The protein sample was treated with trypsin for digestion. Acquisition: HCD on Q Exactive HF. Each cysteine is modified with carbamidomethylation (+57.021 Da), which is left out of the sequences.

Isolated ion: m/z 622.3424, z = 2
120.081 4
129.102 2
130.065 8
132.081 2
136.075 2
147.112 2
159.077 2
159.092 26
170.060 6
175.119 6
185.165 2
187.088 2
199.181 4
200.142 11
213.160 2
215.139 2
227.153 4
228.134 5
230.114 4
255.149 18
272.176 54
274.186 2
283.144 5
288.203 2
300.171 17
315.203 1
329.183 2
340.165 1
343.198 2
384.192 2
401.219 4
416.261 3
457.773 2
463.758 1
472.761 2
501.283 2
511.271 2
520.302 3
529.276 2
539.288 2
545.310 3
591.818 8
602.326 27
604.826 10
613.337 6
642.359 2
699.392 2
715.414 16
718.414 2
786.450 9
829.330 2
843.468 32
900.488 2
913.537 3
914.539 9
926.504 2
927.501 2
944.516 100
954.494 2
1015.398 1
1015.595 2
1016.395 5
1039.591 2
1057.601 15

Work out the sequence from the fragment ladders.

The precursor appears at m/z 622.3424 with charge 2+; its neutral mass is 1242.670 Da.

Start at 19.018 (water plus a proton) and follow the y series from the C-terminus:
y1 175.119: +156.101 = R
y2 288.203: +113.084 = L/I
y3 416.261: +128.058 = Q
y4 545.310: +129.049 = E
y5 602.326: +57.016 = G
y6 715.414: +113.088 = L/I
y7 786.450: +71.036 = A
y8 843.468: +57.018 = G
y9 944.516: +101.048 = T
y10 1057.601: +113.085 = L/I
From the last y ion to the whole peptide (MH+): 186.08 = W

Reading the b ions from the N-terminus, with a proton (1.007) as the start:
b2 300.171: +299.164 = a gap consistent with L/I + W
b3 401.219: +101.048 = T
b? 529.276: +128.057 = a gap consistent with Q, or A + G
b? 642.359: +113.083 = L/I

Peptide matched to the spectrum: WLTGALGEQLR, computed mass 1242.672 Da. The ladders do not distinguish L from I.

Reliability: high
Fragment ions: int(TG) 159.08 | imm. W 159.09 | y1 175.12 | int(LT) 215.14 | int(TGA) 230.11 | a2 272.18 | y2 288.20 | b2 300.17 | int(LTGA) 343.20 | b3 401.22 | y3 416.26 | y9-H2O^2 463.76 | y9^2 472.76 | a5 501.28 | b5-H2O 511.27 | y10-H2O^2 520.30 | b5 529.28 | y4 545.31 | y5 602.33 | p-H2O^2 613.34 | b6 642.36 | y6 715.41 | y7 786.45 | y8 843.47 | y9-H2O 926.50 | y9-NH3 927.50 | y9 944.52 | y10-H2O 1039.59 | y10 1057.60